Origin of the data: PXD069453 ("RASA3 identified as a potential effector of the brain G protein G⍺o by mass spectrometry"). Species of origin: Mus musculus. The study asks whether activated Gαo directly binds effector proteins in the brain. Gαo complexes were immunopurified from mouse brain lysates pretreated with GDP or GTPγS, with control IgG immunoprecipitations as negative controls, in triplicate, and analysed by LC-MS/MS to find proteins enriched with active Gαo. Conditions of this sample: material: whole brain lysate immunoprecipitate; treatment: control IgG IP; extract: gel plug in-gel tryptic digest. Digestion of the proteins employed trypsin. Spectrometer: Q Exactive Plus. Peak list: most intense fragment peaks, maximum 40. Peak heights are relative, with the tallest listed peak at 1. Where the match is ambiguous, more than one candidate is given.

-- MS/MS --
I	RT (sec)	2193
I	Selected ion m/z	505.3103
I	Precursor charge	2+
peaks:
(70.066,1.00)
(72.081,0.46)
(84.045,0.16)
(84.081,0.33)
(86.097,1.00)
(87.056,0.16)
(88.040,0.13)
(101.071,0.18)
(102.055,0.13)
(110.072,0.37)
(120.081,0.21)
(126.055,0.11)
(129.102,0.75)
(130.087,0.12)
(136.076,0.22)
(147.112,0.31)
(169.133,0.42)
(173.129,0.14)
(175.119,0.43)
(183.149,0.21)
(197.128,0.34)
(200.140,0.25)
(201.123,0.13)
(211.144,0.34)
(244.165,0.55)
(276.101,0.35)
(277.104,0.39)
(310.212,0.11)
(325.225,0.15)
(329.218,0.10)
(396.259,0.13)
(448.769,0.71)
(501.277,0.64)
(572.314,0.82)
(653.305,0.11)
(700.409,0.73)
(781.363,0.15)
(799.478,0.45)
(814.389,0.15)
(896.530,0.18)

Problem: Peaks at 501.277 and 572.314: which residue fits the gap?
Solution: Spacing 71.037 -> alanine (A), residue mass 71.037.

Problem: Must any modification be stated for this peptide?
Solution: No.

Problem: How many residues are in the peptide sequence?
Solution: It contains 9 residues.

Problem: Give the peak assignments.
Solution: 175.119: y(1)+ | 501.277: y(4)+ | 572.314: y(5)+ | 700.409: y(6)+ | 799.478: y(7)+ | 896.530: y(8)+ | 448.769: y(8)++ | 211.144: b(2)+ | 310.212: b(3)+ | 183.149: a(2)+ | 169.133: int. PV-CO | 197.128: int. PV | 200.140: int. KA | 325.225: int. PVK | 396.259: int. PVKA | 70.066: Imm-P | 72.081: Imm-V | 84.045: Imm-Q-NH3 | 84.081: Imm-K-NH3 | 86.097: Imm-L/I | 101.071: Imm-Q

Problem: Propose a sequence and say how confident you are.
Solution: IPVKAPTQR
How sure: very strong
Also possible: none found

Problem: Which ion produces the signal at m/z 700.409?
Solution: The signal at m/z 700.409 corresponds to y(6)+, namely the last 6 residues (KAPTQR), charge 1+.

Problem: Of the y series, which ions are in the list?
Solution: y1, y4, y5, y6, y7 and y8.

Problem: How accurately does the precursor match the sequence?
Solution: The calculated value is m/z 505.3113, and the resulting error is -1.9 ppm.

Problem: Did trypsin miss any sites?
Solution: Yes: after K4 (1 in all).